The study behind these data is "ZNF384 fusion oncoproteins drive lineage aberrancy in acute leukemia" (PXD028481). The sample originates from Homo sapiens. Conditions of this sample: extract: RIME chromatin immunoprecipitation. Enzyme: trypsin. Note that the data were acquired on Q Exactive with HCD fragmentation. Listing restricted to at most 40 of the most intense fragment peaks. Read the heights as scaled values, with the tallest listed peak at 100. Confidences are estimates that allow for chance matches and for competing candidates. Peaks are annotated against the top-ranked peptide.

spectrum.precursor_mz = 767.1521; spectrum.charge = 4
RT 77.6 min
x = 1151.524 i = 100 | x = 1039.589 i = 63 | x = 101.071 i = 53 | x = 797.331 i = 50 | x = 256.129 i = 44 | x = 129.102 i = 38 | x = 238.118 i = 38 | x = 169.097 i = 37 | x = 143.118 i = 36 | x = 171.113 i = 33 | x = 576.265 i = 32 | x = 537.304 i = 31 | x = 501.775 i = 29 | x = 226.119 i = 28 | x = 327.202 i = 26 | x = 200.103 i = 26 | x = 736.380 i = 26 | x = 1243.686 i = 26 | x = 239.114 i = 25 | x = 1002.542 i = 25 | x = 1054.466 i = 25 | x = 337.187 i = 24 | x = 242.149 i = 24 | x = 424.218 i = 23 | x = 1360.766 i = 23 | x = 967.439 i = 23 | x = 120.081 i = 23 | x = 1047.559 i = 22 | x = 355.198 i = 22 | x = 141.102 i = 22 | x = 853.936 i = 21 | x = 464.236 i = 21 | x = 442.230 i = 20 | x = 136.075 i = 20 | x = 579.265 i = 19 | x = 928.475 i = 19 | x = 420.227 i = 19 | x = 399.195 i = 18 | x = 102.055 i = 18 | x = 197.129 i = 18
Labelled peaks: 464.24 is y4, 579.27 is y5 +D, 797.33 is y7 +SM, 967.44 is y9 +GI, 1054.47 is y10 +S, 1151.52 is y11 +P, 576.27 is y11^2, 171.11 is b2 +GL, 242.15 is b3 +A, 736.38 is b7, 1047.56 is b10 +PTL, 1360.77 is b13 +LTV, 129.10 is y1-H2O, 1243.69 is b12-H2O, 143.12 is a2, 141.10 is internal-AP-CO, 169.10 is internal-AP, 197.13 is internal-VP, 238.12 is internal-PAS-H2O, 256.13 is internal-PAS, 355.20 is internal-VPAS, 442.23 is internal-PASVS, 102.06 is immonium E, 136.08 is immonium Y
Ranked matches:
  GLAPPHYPTLLTVPASVSLPSGISMDTESK [0.90]
Formula: C137H221N33O44S
Precursor mass error: +0.1 ppm
Protein's organism: Homo sapiens
Measured neutral mass: 3064.579 Da